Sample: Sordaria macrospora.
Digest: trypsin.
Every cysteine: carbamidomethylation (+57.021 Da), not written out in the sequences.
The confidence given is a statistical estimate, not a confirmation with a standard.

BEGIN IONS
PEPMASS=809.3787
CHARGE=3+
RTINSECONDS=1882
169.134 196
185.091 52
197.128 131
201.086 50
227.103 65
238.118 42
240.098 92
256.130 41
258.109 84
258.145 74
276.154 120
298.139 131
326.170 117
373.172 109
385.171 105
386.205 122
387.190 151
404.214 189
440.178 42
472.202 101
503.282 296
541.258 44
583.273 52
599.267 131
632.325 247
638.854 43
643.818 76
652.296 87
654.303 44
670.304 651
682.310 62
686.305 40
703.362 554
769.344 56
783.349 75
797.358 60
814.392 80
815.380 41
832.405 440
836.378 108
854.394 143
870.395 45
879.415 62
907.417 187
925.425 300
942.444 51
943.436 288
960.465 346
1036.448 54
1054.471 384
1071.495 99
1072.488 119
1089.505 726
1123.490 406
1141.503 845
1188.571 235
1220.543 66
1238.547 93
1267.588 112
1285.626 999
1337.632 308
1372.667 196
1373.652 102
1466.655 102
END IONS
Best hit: KDEPEAPSAESPVEQEAEVQEK (confidence 99%)
Molecular formula: C101H160N26O43 | Intensity explained: 92% | Protein match: Uncharacterized protein (SMACR_03978, A0A8S9A0S3) | Residues: 467-488 | Protein's organism: Sordaria macrospora | Observed mass: 2425.114 Da | Order not shown by the fragments: K1-E3, P4-E5, P7-S8, E21-K22
Marked peaks: 276.15 is y2, 404.21 is y3, 503.28 is y4, 632.33 is y5, 703.36 is y6, 832.41 is y7, 960.47 is y8, 1089.51 is y9, 1188.57 is y10, 1285.63 is y11, 1372.67 is y12, 373.17 is b3, 599.27 is b5, 670.30 is b6, 854.39 is b8, 925.43 is b9, 1054.47 is b10, 1141.50 is b11, 1238.55 is b12, 1337.63 is b13, 1466.66 is b14, 258.15 is y2-H2O, 386.21 is y3-H2O, 387.19 is y3-NH3, 814.39 is y7-H2O, 815.38 is y7-NH3, 942.44 is y8-H2O, 943.44 is y8-NH3, 1071.50 is y9-H2O, 1072.49 is y9-NH3, 870.40 is y16-NH3^2, 227.10 is b2-NH3, 652.30 is b6-H2O, 836.38 is b8-H2O, 907.42 is b9-H2O, 1123.49 is b11-H2O, 1220.54 is b12-H2O, 169.13 is int(PV-CO), 185.09 is int(PS), 197.13 is int(PV), 201.09 is int(EA), 238.12 is int(APS-H2O), 240.10 is int(EQ-H2O), 256.13 is int(APS), 258.11 is int(EQ), 298.14 is int(PEA), 326.17 is int(PVE), 385.17 is int(EAPS), 472.20 is int(PSAES), 583.27 is int(PVEQE)